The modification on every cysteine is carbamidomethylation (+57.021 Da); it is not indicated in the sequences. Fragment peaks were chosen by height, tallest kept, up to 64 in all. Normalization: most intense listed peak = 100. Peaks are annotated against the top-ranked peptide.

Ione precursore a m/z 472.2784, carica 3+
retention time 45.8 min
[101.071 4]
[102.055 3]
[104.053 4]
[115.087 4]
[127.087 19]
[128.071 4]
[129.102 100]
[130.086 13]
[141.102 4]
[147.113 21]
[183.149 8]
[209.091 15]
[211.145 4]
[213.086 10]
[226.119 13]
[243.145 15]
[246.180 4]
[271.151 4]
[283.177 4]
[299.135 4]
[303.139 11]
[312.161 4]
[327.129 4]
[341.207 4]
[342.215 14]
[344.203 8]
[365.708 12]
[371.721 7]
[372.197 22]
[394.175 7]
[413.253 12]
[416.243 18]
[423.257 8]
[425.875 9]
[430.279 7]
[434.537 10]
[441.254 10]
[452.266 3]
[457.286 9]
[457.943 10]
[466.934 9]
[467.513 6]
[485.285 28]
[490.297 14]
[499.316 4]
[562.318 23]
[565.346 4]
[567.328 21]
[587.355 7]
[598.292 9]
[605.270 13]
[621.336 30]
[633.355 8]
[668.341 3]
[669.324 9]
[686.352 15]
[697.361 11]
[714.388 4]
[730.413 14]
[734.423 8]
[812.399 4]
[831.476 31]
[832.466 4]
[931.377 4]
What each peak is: nothing assigned
Possible identities: unassigned
Precursor neutral mass: 1413.813 Da

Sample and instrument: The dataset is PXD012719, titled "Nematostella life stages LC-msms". The sample comes from Nematostella vectensis. Protein cleavage by trypsin. Spectra from Q Exactive, fragmentation method HCD.